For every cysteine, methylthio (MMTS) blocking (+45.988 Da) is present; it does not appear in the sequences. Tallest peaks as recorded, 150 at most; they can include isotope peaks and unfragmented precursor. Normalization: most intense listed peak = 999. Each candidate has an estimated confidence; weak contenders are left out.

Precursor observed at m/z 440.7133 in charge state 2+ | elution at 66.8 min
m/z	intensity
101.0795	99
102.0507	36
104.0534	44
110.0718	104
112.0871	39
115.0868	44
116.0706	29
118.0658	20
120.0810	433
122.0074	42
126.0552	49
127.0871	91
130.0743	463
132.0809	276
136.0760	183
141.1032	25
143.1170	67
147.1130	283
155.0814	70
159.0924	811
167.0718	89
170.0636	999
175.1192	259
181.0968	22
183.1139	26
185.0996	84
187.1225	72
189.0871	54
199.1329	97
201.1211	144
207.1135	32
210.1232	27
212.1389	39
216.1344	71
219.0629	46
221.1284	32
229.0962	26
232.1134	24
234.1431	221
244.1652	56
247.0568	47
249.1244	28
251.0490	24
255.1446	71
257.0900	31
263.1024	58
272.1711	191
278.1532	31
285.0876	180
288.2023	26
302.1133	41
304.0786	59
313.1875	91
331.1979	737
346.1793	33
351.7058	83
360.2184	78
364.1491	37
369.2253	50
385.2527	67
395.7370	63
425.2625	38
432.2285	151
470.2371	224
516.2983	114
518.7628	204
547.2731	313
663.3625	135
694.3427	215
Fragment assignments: {"147.1130": "y_1+ +K", "234.1431": "y_2+ +S", "331.1979": "y_3+ +P", "694.3427": "y_6+ +DFT", "302.1133": "b_2+ +WD", "216.1344": "y_2-H2O+", "313.1875": "y_3-H2O+", "346.1793": "internal FTP", "364.1491": "internal DFT", "120.0810": "immonium F", "159.0924": "immonium W"}
Sequences that fit:
#1 WDFTPSK - probable
Error: -0.7 ppm
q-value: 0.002
Source protein: V-type proton ATPase catalytic subunit A (ATP6V1A, Q90647)
Residues: 133-139
Measured neutral mass: 879.412 Da
Residues the ladder does not order: F3-T4

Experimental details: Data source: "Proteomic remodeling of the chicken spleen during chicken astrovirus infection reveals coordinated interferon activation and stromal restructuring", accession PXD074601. Derived from Gallus gallus. Sample details: strain: specific-pathogen-free White Leghorn; material: spleen; time: 4 days post-infection. Cleavage enzyme: trypsin. Spectra were acquired on Q Exactive.